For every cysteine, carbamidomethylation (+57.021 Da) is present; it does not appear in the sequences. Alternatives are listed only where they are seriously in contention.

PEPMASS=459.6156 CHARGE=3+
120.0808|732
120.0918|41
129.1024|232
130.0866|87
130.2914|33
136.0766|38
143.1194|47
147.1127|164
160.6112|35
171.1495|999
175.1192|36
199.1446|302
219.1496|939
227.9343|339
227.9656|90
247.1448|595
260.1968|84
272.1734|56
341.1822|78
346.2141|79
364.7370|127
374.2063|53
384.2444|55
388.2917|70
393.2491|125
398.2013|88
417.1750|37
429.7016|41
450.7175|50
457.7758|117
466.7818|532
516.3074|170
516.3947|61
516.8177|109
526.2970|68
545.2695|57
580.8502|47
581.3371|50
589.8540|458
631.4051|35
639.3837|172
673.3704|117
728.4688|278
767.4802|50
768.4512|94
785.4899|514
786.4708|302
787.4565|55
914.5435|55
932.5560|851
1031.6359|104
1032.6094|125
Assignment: VVFVFGPDKKLK
Match confidence: 99%
Runners-up: none
Modifications: none | Chemical formula: C68H109N15O15 | Precursor mass error: +1.6 ppm | Bond coverage: 11 of 11 | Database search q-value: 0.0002 | Neutral mass: 1375.825 Da | Order not shown by the fragments: none
Matched peaks:
171.1495  a2
219.1496  int VF-28
932.5560  y8
120.0808  imm(F)
247.1448  int VF
466.7818  y8^2
785.4899  y7
589.8540  y10^2
199.1446  b2
728.4688  y6
129.1024  y1-18
639.3837  y11^2
147.1127  y1
364.7370  y6^2
393.2491  y7^2
457.7758  y8-18^2
1031.6359  y9
768.4512  y7-17
398.2013  int GPDK
130.0866  y1-17
260.1968  y2
346.2141  b3
341.1822  int PDK
388.2917  y3
516.3947  y4
914.5435  y8-18
384.2444  y7-18^2
767.4802  y7-18
581.3371  y10-17^2
580.8502  y10-18^2
417.1750  int FGPD
631.4051  y5

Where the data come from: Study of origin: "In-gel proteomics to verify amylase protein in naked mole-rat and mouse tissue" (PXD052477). Organisms in this study: Mus musculus and Heterocephalus glaber. Sample details: extract: in-gel tryptic digest. Protein cleavage by trypsin. Run on Orbitrap Exploris 480, fragmented with HCD.